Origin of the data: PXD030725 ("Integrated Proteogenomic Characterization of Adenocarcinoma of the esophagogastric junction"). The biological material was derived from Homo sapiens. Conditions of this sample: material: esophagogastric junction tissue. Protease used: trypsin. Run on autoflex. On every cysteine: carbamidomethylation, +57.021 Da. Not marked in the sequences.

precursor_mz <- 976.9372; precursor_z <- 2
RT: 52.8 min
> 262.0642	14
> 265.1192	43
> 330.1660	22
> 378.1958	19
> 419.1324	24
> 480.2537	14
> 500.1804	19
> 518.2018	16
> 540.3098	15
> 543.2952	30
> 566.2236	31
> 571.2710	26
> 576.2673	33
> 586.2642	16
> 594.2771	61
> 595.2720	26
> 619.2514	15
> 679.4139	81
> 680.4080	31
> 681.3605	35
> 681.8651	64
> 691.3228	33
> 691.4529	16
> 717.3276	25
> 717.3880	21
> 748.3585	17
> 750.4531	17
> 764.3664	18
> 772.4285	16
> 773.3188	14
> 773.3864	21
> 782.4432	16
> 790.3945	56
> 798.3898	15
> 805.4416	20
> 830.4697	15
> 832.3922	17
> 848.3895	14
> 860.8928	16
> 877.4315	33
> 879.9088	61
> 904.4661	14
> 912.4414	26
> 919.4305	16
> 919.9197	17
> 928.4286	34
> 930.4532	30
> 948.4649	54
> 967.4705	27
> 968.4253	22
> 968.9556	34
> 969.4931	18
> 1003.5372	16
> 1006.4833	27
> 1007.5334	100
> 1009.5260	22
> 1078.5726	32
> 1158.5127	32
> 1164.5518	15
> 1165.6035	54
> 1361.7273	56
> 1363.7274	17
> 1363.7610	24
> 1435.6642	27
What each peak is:
y7	717.3880
y8 +L	830.4697
y13	1435.6642
y17++	919.9197
b5	419.1324
b6 +V	518.2018
precursor-NH3++	968.4253
Top candidate: GGGSCVLCCGDLEATALGR
Estimated probability: 90%
Competing matches: none
Elemental formula: C76H129N25O29S3 | Theoretical neutral mass: 1951.8550 Da | Explained intensity: 8% | Bond coverage: 5 of 18 | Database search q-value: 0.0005 | Protein match: E3 ubiquitin-protein ligase ZNF598 (ZNF598, Q86UK7) | Position in protein: 25-43 | Taxon: Homo sapiens | Precursor neutral mass: 1951.860 Da